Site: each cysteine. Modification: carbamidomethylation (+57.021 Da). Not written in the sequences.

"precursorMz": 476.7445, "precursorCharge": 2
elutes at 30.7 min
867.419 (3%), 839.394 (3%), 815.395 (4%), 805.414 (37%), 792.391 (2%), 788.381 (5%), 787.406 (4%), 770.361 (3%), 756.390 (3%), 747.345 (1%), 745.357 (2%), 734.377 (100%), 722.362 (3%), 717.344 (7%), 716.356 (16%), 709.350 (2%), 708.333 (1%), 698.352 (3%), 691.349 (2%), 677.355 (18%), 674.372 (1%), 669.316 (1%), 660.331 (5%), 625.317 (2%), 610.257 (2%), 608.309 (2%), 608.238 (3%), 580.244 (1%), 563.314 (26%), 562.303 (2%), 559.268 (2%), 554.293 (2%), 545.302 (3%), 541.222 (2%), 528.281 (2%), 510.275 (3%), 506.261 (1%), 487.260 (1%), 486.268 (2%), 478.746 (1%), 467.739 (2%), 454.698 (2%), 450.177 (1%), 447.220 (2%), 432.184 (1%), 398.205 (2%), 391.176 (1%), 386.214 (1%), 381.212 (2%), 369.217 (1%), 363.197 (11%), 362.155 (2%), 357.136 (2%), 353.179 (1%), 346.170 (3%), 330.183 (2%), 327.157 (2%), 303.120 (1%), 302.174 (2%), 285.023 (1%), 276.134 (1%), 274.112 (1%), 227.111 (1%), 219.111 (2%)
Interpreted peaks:
ion	m/z
y7	734.377
y8	805.414
y5	563.314
y6	677.355
y3	363.197
y7-NH3	717.344
y8-NH3	788.381
y6-NH3	660.331
y8-H2O	787.406
y3-NH3	346.170
y5-H2O	545.302
precursor-H2O++	467.739
b2	219.111
b7	691.349
b3	276.134
Interpretation: FAGNSLTSR (confident)
Mods: none
Formula: C40H65N13O14
Monoisotopic mass: 951.4774 Da
Error: -3.1 ppm
Explained intensity: 68%
Backbone bonds with an ion: 6 of 8
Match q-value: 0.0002
Cleavage: one end was not made by the enzyme
Residues the ladder does not order: S5-L6, S8-R9

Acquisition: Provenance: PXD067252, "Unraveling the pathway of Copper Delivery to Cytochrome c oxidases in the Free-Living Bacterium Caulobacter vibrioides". In terms of species, the sample is from Caulobacter vibrioides NA1000. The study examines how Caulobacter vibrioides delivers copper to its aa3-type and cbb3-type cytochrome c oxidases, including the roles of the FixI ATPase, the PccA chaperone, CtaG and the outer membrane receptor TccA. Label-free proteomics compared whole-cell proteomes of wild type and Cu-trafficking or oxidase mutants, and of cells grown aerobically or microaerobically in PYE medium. The peptides come from proteins digested with trypsin. Spectrometer: timsTOF Pro.